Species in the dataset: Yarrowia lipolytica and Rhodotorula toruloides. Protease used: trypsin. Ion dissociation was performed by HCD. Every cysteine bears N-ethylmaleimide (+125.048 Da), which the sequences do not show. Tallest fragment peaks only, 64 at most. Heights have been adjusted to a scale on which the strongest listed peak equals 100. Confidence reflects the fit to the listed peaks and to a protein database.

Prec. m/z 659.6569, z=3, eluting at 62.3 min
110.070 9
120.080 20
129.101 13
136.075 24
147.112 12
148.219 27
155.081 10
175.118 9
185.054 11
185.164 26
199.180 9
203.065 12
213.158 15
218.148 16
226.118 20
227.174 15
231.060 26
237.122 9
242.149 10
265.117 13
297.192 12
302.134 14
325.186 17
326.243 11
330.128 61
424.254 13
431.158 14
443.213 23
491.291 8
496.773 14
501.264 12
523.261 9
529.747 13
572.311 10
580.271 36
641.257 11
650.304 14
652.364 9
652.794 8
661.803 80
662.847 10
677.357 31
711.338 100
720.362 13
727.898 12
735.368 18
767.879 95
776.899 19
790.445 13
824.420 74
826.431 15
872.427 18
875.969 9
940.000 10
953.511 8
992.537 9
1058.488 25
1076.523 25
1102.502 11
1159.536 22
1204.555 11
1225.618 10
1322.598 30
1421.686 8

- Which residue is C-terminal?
  Lysine (K).

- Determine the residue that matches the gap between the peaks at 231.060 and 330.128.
  The gap equals 99.068 and corresponds to valine (V), which has a residue mass of 99.068.

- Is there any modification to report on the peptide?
  None to report.

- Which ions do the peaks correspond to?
  110.070 → Imm-H
129.101 → y1-H2O
136.075 → Imm-Y
147.112 → y1
155.081 → int(GP)
185.164 → int(VL-CO)
199.180 → int(LL-CO)
203.065 → a2
213.158 → int(VL)
218.148 → y2
226.118 → int(AGP)
227.174 → int(LL)
231.060 → b2
237.122 → int(YT-CO)
265.117 → int(YT)
302.134 → a3
326.243 → int(VLL)
330.128 → b3
443.213 → b4
501.264 → y5
529.747 → y10(2+)
580.271 → y11(2+)
652.794 → y12-H2O(2+)
661.803 → y12(2+)
711.338 → y13(2+)
735.368 → y7
767.879 → y14(2+)
824.420 → y15(2+)
872.427 → y8
1058.488 → y10
1159.536 → y11
1322.598 → y12

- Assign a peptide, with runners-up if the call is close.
  DDVLLVYTGEHYAGPEAK (confidence 99%)

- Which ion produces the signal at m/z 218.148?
  The peak at m/z 218.148 is y2: the last 2 residues (AK), charge 1+.